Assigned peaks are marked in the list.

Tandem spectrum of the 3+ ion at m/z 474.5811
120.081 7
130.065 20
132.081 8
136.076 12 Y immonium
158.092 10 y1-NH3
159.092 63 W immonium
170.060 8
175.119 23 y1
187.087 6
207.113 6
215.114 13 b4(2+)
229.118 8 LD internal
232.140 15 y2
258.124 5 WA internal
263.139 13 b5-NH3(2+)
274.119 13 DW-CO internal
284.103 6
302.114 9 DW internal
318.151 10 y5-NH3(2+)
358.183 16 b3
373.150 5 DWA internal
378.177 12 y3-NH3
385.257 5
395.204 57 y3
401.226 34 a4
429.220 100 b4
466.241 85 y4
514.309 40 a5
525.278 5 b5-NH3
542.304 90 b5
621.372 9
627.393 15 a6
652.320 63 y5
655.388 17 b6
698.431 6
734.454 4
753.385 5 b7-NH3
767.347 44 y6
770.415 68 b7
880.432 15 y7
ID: RSNALLDWAYGR - 99%
Mods: none
Precursor mass error: +0.2 ppm
Backbone bonds with an ion: 9 of 11
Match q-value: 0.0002
Neutral mass: 1420.721 Da

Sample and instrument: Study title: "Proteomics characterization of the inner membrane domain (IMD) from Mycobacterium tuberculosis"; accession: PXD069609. Sampled organism(s): Mycobacterium tuberculosis TBR27. Sample details: material: inner membrane domain fraction; medium: Middlebrook 7H9 with OADC. Proteins were cut into peptides with trypsin. Run on Q Exactive.